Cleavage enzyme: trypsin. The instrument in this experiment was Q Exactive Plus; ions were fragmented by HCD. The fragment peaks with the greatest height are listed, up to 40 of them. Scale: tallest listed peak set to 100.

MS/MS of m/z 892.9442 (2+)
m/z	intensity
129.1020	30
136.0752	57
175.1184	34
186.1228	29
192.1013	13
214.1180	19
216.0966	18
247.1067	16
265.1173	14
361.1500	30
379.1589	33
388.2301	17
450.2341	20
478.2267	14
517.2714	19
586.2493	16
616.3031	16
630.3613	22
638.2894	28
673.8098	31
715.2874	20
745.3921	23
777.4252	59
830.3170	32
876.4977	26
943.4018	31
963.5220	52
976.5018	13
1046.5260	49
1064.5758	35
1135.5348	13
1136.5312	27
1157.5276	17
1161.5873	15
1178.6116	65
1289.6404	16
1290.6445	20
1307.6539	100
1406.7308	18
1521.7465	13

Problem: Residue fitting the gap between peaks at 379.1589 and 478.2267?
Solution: It works out to 99.0678, which fits valine (V) (residue mass 99.0684).

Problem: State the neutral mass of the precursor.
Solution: 1783.874 Da, where the mass equals 2 times (m/z − 1.00728).

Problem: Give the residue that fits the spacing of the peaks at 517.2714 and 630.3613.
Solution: The step is 113.0899; leucine or isoleucine (L/I) has residue mass 113.0841 and matches it.

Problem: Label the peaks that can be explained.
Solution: 175.1184 -> y_1; 388.2301 -> y_3; 517.2714 -> y_4; 630.3613 -> y_5; 777.4252 -> y_6; 876.4977 -> y_7; 963.5220 -> y_8; 1064.5758 -> y_9; 1178.6116 -> y_10; 1307.6539 -> y_11; 1406.7308 -> y_12; 265.1173 -> b_2; 379.1589 -> b_3; 478.2267 -> b_4; 1161.5873 -> y_10-NH3; 1289.6404 -> y_11-H2O; 1290.6445 -> y_11-NH3; 247.1067 -> b_2-H2O; 361.1500 -> b_3-H2O; 450.2341 -> a_4; 186.1228 -> int NV-CO; 214.1180 -> int NV; 216.0966 -> int TN; 136.0752 -> Imm-Y

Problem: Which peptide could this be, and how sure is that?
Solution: {"YTNVENTSVFLENVR": 0.99}

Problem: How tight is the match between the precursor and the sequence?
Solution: -0.1 ppm, based on a calculated m/z of 892.9443.

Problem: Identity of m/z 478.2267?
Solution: The annotation at m/z 478.2267 is b_4, which stands for the first 4 residues (YTNV), charge 1+.